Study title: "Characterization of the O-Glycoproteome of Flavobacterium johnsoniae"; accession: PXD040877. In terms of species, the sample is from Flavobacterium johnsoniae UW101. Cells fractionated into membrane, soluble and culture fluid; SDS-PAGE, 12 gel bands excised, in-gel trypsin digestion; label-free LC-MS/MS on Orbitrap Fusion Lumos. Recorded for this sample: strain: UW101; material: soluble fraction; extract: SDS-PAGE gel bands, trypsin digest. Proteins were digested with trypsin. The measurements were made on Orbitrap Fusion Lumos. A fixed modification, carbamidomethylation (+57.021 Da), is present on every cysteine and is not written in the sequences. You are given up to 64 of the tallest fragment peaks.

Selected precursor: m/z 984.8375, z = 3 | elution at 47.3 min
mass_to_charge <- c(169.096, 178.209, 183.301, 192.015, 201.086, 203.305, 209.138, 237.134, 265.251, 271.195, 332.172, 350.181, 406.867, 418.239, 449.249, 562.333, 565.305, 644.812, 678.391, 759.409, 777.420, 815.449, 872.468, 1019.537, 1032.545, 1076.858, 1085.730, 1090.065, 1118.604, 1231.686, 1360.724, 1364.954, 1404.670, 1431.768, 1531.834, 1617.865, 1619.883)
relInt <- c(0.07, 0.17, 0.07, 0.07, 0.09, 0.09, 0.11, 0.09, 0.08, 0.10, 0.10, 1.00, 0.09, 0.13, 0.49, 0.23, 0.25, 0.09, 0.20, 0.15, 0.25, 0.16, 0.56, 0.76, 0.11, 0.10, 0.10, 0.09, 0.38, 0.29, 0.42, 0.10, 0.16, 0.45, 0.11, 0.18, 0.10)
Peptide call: (+42.01)-GIHVINTPASSSESVAELVFGHLFSGVR [high]
Modifications: acetylation on the N-terminus
Calculated monoisotopic mass: 2951.5141 Da
Precursor error: -7.9 ppm
Share of listed intensity explained: 83%
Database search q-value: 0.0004
Neutral mass: 2951.491 Da
Order not fixed by the main ion series: G1-H3, N6-T7, P8-S10, S11-E13, S14-V15, S25-R28
Annotated peaks: 350.181 [b3], 1019.537 [y9], 872.468 [y8], 449.249 [b4], 1431.768 [y13], 1360.724 [y12], 1118.604 [y10], 1231.686 [y11], 565.305 [y5], 777.420 [b7], 562.333 [b5], 678.391 [y6], 1617.865 [y15], 815.449 [y7], 1404.670 [b14-H2O], 759.409 [b7-H2O], 418.239 [y4], 1032.545 [b10], 209.138 [int HV-CO], 332.172 [b3-H2O], 201.086 [int AE], 237.134 [int HV], 169.096 [int PA]